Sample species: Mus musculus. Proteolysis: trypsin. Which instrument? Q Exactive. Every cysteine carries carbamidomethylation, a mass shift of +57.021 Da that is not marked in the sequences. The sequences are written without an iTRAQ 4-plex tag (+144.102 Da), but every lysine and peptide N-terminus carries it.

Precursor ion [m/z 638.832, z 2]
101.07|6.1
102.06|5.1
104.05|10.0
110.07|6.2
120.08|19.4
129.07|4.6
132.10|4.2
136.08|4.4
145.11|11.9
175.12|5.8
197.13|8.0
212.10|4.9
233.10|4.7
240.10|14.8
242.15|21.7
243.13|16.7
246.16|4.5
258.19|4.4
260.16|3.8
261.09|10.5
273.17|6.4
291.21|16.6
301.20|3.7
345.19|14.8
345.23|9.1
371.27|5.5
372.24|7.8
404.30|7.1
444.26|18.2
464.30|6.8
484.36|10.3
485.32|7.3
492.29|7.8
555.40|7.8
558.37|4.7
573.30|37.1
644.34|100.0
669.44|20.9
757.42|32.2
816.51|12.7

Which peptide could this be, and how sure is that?
1) AEVEAIMEQL: 0.99

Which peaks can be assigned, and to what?
imm Q (101.07), imm E (102.06), imm M (104.05), y1 (132.10), intact tag (145.11), internal-ME-CO (233.10), y2-H2O (242.15), y2-NH3 (243.13), y2 (260.16), internal-ME (261.09), b2 (345.19), b3 (444.26), b4 (573.30), b5 (644.34), b6 (757.42)